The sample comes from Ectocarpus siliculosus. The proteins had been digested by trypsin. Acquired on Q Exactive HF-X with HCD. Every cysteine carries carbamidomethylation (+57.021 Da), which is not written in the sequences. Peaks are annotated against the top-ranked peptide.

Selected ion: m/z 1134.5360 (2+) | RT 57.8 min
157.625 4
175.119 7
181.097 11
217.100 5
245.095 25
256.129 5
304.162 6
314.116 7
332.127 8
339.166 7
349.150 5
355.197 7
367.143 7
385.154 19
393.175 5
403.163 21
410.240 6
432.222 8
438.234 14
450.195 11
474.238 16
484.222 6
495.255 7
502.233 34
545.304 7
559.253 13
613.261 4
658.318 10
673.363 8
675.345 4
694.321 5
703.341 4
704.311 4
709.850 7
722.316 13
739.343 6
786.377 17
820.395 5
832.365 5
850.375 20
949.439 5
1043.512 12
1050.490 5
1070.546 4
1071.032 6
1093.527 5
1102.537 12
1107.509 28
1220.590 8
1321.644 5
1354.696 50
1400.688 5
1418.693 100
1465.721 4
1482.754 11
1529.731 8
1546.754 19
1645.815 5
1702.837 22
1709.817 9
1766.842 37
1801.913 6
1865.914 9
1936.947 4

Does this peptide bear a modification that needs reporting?
Yes. On the peptide: oxidation on M1 and oxidation on M15.

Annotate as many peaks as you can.
175.119 [y1] | 181.097 [b2-CH4SO] | 217.100 [a2] | 245.095 [b2] | 256.129 [PSA internal] | 304.162 [y2] | 314.116 [b3-H2O] | 332.127 [b3] | 339.166 [b4-CH4SO] | 349.150 [GYQ internal] | 355.197 [PSAV internal] | 385.154 [b4-H2O] | 403.163 [b4] | 432.222 [y3] | 438.234 [b5-CH4SO] | 474.238 [a5] | 484.222 [b5-H2O] | 495.255 [b6-CH4SO] | 502.233 [b5] | 545.304 [y4] | 559.253 [b6] | 658.318 [b7-CH4SO] | 673.363 [y6] | 694.321 [a7] | 704.311 [b7-H2O] | 709.850 [y13^2] | 722.316 [b7] | 786.377 [b8-CH4SO] | 820.395 [y7] | 832.365 [b8-H2O] | 850.375 [b8] | 949.439 [y8] | 1043.512 [y10-CH4SO] | 1050.490 [y9] | 1102.537 [precursor-CH4SO^2] | 1107.509 [y10] | 1220.590 [y11] | 1321.644 [y12] | 1354.696 [y13-CH4SO] | 1400.688 [y13-H2O] | 1418.693 [y13] | 1482.754 [y14-CH4SO] | 1529.731 [y14-NH3] | 1546.754 [y14] | 1645.815 [y15-CH4SO] | 1702.837 [y16-CH4SO] | 1709.817 [y15] | 1766.842 [y16] | 1801.913 [y17-CH4SO] | 1865.914 [y17] | 1936.947 [y18]

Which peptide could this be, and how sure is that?
M[Oxidation]PSAVGYQPTLGTEM[Oxidation]GALQER [0.99]

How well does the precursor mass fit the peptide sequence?
m/z calculated: 1134.5354. Resulting error: +0.5 ppm.

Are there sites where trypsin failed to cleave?
Missed sites: 0.

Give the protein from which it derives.
ATP synthase subunit beta, chloroplastic (atpB, D1J7B4), residues 281 to 301.